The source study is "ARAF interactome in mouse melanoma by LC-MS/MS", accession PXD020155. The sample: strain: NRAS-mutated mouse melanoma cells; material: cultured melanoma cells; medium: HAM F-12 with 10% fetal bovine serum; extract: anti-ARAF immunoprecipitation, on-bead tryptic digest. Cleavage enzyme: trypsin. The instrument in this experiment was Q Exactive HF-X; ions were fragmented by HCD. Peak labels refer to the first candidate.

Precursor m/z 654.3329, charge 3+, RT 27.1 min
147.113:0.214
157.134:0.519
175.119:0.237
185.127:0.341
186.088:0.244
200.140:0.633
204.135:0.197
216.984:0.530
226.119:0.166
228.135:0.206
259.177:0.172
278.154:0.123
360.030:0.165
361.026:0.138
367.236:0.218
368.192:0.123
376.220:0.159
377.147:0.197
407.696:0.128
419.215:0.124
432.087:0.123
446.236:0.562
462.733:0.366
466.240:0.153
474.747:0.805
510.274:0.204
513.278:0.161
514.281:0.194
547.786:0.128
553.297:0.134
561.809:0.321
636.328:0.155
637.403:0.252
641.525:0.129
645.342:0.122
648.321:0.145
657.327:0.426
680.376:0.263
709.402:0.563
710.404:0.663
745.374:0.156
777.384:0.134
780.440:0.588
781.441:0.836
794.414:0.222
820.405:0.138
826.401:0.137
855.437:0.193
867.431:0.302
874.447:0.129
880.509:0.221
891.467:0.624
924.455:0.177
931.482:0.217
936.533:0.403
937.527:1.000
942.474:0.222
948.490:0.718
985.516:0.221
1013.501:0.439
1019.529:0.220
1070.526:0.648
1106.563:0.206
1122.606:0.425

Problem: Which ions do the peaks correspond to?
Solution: y1 = 147.113; y2 = 204.135; y6 = 680.376; y7 = 794.414; y8 = 891.467; y8++ = 446.236; y9 = 948.490; y9++ = 474.747; y10 = 1019.529; y10++ = 510.274; y11 = 1106.563; y17++ = 867.431; b2 = 228.135; b6 = 657.327; b8 = 855.437; b9 = 942.474; b10 = 1013.501; b11 = 1070.526; y7-NH3 = 777.384; y8-NH3 = 874.447; y9-NH3++ = 466.240; b8-H2O++ = 419.215; b9-H2O = 924.455; b9-H2O++ = 462.733; a2 = 200.140; parent-H2O+++ = 648.321; int. AGP = 226.119

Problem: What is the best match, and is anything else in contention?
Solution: NIGRDTPTSAGPNSFNKGK
Estimated probability: 99%

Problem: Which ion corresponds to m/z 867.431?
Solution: m/z: 867.431 | Ion: y17++ | Description: the last 17 residues (GRDTPTSAGPNSFNKGK), charge 2+

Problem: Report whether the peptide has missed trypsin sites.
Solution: Yes, 2; the enzyme did not cut after R4 and K17.

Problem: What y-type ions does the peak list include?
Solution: y1, y2, y6, y7, y8, y9, y10, y11 and y17.

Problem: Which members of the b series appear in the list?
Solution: b2, b6, b8, b9, b10 and b11.